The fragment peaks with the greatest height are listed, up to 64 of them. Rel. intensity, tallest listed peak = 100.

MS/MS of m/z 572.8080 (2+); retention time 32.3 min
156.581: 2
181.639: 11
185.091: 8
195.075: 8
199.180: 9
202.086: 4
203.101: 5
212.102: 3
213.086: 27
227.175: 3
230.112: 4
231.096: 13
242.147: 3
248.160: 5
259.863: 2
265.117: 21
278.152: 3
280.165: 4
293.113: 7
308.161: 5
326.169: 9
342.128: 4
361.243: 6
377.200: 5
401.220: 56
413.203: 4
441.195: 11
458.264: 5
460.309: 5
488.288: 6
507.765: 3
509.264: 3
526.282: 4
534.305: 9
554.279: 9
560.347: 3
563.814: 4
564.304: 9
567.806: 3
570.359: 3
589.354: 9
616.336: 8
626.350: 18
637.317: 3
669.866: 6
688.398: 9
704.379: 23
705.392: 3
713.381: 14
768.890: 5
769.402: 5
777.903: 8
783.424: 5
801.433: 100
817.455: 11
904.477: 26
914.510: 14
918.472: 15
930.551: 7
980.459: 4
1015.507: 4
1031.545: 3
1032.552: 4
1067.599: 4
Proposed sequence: ETLPDEVLTK
Confidence: near certain
Formula: C50H85N11O19; Monoisotopic mass: 1143.6023 Da; Error: -0.8 ppm; Matched intensity: 49%; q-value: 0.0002; From protein: Flavoprotein-like protein YCP4 (YCP4, P25349); Protein positions: 40-49; Organism: Saccharomyces cerevisiae; Precursor neutral mass: 1143.601 Da; Stretches of unproven order: E1-T2, T9-K10
Assigned peaks: [(203.101, "a2"), (213.086, "b2-H2O"), (231.096, "b2"), (248.160, "y2"), (326.169, "b3-H2O"), (342.128, "int(PDE)"), (361.243, "y3"), (401.220, "y7^2"), (441.195, "int(PDEV)"), (460.309, "y4"), (554.279, "int(PDEVL)"), (589.354, "y5"), (704.379, "y6"), (783.424, "y7-H2O"), (801.433, "y7"), (914.510, "y8")]

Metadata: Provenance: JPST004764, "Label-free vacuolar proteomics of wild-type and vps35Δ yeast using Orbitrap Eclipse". Biological source: Saccharomyces cerevisiae. Experimental condition: strain: BY4741; material: isolated vacuoles; genotype: vps35 deletion; time: stationary phase. Protease used: trypsin. Instrument used: Orbitrap Eclipse. Fragmentation used: HCD.